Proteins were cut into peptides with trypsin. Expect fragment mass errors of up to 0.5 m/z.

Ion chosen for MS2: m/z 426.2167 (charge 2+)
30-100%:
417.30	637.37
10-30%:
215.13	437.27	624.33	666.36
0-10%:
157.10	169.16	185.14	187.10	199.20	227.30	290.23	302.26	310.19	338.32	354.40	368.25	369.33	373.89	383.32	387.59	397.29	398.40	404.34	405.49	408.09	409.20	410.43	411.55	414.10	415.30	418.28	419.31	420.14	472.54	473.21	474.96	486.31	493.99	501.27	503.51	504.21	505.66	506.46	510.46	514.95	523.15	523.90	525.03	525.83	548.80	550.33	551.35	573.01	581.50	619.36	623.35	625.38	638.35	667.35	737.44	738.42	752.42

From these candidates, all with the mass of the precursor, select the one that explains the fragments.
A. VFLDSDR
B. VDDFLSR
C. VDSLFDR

C fits best. Matching b and y ions: 3 for A, 3 for B and 8 for C.

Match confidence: 0.98
Fragment assignments:
| m/z | ion |
|---|---|
| 187.10 | a2 |
| 215.13 | b2 |
| 290.23 | y2 |
| 302.26 | b3 |
| 397.29 | b4-H2O |
| 398.40 | b4-H2O iso1 |
| 415.30 | b4 |
| 417.30 | prec-H2O²⁺ |
| 419.31 | y3-H2O |
| 437.27 | y3 |
| 550.33 | y4 |
| 551.35 | y4 iso1 |
| 637.37 | y5 |
| 638.35 | y5 iso1 |
| 752.42 | y6 |